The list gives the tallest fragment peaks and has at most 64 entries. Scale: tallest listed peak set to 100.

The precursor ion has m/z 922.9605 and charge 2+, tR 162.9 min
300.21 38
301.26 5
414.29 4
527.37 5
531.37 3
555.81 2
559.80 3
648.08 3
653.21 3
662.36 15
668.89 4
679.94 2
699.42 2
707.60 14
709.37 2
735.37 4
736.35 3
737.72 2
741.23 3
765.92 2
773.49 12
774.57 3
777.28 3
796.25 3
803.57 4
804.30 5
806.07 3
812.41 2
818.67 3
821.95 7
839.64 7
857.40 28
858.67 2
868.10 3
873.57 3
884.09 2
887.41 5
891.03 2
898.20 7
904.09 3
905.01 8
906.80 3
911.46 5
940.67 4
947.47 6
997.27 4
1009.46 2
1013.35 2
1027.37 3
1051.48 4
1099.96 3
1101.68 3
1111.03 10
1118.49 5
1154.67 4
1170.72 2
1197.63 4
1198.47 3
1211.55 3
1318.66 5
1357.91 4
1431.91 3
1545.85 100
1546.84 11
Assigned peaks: 1545.85 b12; 300.21 y3; 707.60 y13-H2O^2+; 1546.84 b12 M+1; 947.47 b7; 527.37 b3; 1318.66 y12; 735.37 y7; 1357.91 b10; 1197.63 b9; 818.67 b6; 1027.37 y9; 1198.47 b9 M+1; 1009.46 y9-H2O
Candidates, best first:
1) (tmt)-ALISGFEYSC(cam)GMPAL 99%
Mods: a TMT 6/10/11-plex tag on the N-terminus and carbamidomethylation on C10; Calculated mass: 1843.9051 Da; Bonds covered: 7 of 14; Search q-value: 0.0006; Protein: Sterol 4-C-methyltransferase strm-1 (PAPYR_9081, A0ABQ8UBX8); Observed mass: 1843.906 Da; Termini: one end was not made by the enzyme

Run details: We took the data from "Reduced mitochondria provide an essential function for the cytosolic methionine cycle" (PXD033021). organism=Paratrimastix pyriformis. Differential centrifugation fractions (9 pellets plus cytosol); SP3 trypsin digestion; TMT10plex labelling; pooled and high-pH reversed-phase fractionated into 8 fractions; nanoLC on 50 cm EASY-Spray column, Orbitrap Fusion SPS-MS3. Digestion protease: trypsin. The fragmentation method was CID, and the measurements were made on Orbitrap Fusion. Fragment m/z values are accurate only to about 0.5.